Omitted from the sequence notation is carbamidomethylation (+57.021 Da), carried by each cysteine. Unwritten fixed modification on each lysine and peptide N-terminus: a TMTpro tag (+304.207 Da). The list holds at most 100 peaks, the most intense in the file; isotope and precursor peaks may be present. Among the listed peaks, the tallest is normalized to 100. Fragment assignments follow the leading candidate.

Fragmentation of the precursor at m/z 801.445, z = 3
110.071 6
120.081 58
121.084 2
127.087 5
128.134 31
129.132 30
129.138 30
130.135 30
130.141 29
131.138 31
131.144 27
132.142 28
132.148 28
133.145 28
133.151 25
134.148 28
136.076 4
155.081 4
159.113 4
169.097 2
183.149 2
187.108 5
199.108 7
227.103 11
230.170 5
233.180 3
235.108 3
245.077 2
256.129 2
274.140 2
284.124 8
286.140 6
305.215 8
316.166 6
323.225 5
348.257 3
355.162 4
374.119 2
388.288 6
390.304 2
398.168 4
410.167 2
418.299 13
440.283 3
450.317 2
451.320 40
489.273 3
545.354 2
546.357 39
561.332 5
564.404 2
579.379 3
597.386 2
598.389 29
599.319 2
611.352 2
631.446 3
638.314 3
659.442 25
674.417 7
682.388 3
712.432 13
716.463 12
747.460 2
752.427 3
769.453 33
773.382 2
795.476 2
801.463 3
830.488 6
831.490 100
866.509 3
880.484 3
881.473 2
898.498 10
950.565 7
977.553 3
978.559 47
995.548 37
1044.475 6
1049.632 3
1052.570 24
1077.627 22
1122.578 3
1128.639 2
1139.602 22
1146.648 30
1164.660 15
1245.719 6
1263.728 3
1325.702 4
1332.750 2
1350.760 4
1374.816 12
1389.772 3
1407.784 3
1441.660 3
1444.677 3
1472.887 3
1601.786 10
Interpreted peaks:
451.32,y1 +K
598.39,y2 +F
712.43,y3 +N
769.45,y4 +G
898.50,y5 +E
995.55,y6 +P
1052.57,y7 +G
1139.60,y8 +S
1325.70,y10 +SV
418.30,b1 +L
546.36,b2 +Q
659.44,b3 +I
716.46,b4 +G
831.49,b5 +D
978.56,b6 +F
1077.63,b7 +V
1164.66,b8 +S
1263.73,b9 +V
1350.76,b10 +S
1407.78,b11 +G
752.43,y4-NH3
880.48,y5-H2O
881.47,y5-NH3
489.27,y6-H2O 2+
1122.58,y8-NH3
1146.65,b8-H2O
1245.72,b9-H2O
1332.75,b10-H2O
1389.77,b11-H2O
390.30,a1
631.45,a3
950.57,a6
1049.63,a7
127.09,int(GP-CO)
155.08,int(GP)
159.11,int(VS-CO)
169.10,int(VS-H2O)
187.11,int(VS)
199.11,int(PE-CO)
227.10,int(PE)
256.13,int(SVS-H2O)
274.14,int(SVS)
284.12,int(GPE)
286.14,int(IGD)
398.17,int(PEGN)
120.08,imm F
305.22,intact tag
128.13,tag reporter
129.13,tag reporter
129.14,tag reporter
130.14,tag reporter
130.14,tag reporter
131.14,tag reporter
131.14,tag reporter
132.14,tag reporter
132.15,tag reporter
133.15,tag reporter
133.15,tag reporter
134.15,tag reporter
121.08,imm F M+1
Peptide candidates:
- LQIGDFVSVSGPEGNFK 99%
Modified residues: only the fixed ones
Monoisotopic mass: 2401.3139 Da
Explained intensity: 87%
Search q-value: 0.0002
Species: Rattus norvegicus
Order not shown by the fragments: none

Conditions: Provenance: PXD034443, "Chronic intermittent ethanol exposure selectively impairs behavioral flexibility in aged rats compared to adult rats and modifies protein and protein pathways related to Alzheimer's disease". The biological material was derived from Rattus norvegicus. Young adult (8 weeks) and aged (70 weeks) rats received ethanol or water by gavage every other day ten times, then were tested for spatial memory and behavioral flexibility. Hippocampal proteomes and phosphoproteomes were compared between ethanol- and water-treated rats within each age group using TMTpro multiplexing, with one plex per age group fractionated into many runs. Sample conditions: material: hippocampus; time: aged (70 weeks old at start); tmt mix: ethanol gavage and water gavage rats; fraction: 10. For digestion, trypsin was used. Note that the instrument was Q Exactive HF.